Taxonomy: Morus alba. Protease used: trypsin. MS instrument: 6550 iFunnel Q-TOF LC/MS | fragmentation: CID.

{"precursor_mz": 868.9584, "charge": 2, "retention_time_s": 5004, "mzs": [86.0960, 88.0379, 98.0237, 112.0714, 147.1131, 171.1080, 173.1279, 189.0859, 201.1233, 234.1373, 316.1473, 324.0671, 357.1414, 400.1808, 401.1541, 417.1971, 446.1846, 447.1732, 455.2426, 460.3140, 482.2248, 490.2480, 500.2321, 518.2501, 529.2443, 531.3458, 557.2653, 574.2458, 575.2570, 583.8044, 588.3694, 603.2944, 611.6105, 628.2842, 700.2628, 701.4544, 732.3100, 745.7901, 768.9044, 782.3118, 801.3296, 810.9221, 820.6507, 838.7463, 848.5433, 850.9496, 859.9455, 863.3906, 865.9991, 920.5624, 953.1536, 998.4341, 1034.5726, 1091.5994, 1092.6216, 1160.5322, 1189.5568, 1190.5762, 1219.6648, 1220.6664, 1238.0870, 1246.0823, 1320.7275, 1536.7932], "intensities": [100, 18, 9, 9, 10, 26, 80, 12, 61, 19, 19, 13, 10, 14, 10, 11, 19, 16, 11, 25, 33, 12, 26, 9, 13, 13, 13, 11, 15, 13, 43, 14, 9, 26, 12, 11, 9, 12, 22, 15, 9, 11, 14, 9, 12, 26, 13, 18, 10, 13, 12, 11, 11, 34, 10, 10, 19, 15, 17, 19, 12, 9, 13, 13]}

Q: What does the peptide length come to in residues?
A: Peptide length = 18 residues.

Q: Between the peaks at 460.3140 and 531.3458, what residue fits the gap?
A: The gap comes to 71.0318. The residue that fits is alanine (A), residue mass 71.0371.

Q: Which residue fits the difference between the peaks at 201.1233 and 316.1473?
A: Delta = 115.0240; match: aspartate (D) (residue mass 115.0269).

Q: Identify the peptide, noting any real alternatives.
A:
- TVDTTGAGDAFIGALLSK, 99%

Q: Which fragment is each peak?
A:
  86.0960 immonium L/I
  88.0379 immonium D
  147.1131 y1+
  173.1279 a2+
  201.1233 b2+
  316.1473 b3+
  417.1971 b4+
  460.3140 y4+
  490.2480 a5+
  500.2321 b5-H2O+
  518.2501 b5+
  531.3458 y5+
  557.2653 b6-H2O+
  575.2570 b6+
  588.3694 y6+
  628.2842 b7-H2O+
  701.4544 y7+
  768.9044 y16++
  859.9455 p-H2O++
  1034.5726 y10+
  1091.5994 y11+
  1219.6648 y13+
  1220.6664 y13+ isotope
  1320.7275 y14+
  1536.7932 y16+